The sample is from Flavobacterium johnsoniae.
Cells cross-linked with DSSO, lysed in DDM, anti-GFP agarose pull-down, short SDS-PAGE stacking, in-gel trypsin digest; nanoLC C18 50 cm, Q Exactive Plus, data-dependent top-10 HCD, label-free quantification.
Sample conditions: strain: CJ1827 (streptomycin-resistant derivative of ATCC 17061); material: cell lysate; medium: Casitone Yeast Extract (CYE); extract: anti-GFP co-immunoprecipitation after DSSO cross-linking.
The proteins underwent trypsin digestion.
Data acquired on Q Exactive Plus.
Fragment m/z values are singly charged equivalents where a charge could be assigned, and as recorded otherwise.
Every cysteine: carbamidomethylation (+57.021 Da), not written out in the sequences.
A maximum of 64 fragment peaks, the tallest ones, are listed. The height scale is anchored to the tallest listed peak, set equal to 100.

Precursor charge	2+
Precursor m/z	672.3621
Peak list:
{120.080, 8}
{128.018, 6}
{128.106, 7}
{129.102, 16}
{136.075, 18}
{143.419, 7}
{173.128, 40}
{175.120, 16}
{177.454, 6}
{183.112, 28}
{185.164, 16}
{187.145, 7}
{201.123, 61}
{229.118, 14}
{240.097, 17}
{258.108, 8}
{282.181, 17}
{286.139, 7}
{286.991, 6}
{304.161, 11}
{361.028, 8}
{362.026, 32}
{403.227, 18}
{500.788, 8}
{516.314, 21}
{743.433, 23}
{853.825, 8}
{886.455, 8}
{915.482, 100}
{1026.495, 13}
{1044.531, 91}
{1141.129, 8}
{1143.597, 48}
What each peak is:
175.120 → y1
304.161 → y2
403.227 → y3
516.314 → y4
743.433 → y6
915.482 → y8
1044.531 → y9
1143.597 → y10
201.123 → b2
183.112 → b2-H2O
282.181 → b3-H2O
173.128 → a2
229.118 → VE internal
286.139 → VEG internal
Candidates: {"VTVEGDQVLVER": "99%"}
Molecular formula: C57H98N16O21; Intensity explained: 70%; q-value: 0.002; Organism: Flavobacterium johnsoniae; Neutral mass: 1342.710 Da; Termini: one end was not made by the enzyme